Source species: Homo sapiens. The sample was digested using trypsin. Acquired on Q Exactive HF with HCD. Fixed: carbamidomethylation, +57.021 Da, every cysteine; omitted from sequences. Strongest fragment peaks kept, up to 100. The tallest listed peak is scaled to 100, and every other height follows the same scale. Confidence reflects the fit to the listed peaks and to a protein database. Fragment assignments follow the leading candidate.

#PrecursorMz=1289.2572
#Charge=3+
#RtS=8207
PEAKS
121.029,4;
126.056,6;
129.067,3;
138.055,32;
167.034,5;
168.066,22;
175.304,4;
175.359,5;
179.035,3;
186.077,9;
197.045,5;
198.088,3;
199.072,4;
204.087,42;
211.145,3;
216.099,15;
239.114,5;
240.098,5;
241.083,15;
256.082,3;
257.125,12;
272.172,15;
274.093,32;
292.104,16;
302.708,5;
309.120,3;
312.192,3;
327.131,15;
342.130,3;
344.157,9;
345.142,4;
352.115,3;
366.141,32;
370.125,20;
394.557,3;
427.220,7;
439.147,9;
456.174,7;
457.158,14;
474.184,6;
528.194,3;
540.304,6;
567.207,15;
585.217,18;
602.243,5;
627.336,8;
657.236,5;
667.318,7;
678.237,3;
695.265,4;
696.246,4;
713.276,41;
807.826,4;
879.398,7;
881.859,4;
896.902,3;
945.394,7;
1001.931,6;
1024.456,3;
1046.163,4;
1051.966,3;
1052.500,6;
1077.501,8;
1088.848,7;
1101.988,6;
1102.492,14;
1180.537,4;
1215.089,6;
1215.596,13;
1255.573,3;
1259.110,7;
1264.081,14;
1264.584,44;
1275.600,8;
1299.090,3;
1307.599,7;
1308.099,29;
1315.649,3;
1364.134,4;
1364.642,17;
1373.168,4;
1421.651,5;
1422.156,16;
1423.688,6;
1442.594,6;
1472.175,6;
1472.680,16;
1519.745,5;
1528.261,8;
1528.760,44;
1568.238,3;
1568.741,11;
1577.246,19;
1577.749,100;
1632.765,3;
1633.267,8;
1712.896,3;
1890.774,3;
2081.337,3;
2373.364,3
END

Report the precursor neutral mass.
Mass (neutral) 3864.750 Da, computed as (m/z − 1.00728) × 3.

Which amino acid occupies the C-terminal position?
Arginine, R.

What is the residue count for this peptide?
It has 36 residues.

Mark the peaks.
272.172 is y2 +PR, 667.318 is y5 +HEE, 879.398 is y7 +PD, 1077.501 is y9 +PT, 1275.600 is y11 +PT, 1442.594 is y12 +S[Phospho], 807.826 is y14 2+ +GD, 945.394 is y17 2+ +GAF, 1001.931 is y18 2+ +L, 1101.988 is y20 2+ +TV, 1264.081 is y24 2+, 1307.599 is y25 2+ +S, 1364.134 is y26 2+ +L, 1421.651 is y27 2+ +D, 1472.175 is y28 2+ +T, 1577.246 is y30 2+ +PL, 241.083 is b2 +[Gln->pyro-Glu]-QE, 370.125 is b3 +E, 457.158 is b4 +S, 585.217 is b5 +Q, 713.276 is b6 +Q, 1024.456 is b9 +PLT, 1215.089 is y24-H3PO4 2+, 1255.573 is y24-NH3 2+, 1299.090 is y25-NH3 2+, 1528.261 is y30-H3PO4 2+, 1568.238 is y30-H2O 2+, 1568.741 is y30-NH3 2+, 1632.765 is y31-NH3 2+, 352.115 is b3-H2O, 439.147 is b4-H2O, 567.207 is b5-H2O, 695.265 is b6-H2O, 696.246 is b6-NH3, 342.130 is a3, 312.192 is PLT internal, 327.131 is ESQ-H2O internal, 344.157 is SQQ internal, 345.142 is ESQ internal, 427.220 is PLTD internal, 474.184 is EESQ internal, 540.304 is PLTDL internal, 627.336 is PLTDLS internal, 1102.492 is y20 2+ isotope, 1215.596 is y24-H3PO4 2+ isotope, 1422.156 is y27 2+ isotope, 1472.680 is y28 2+ isotope, 1633.267 is y31-NH3 2+ isotope

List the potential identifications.
[Gln->pyro-Glu]-QEESQQPLTDLSPAGVTVLGAFGDS[Phospho]PTPTPDHEEPR
Match confidence: confident, 98%

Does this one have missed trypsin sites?
The peptide contains none.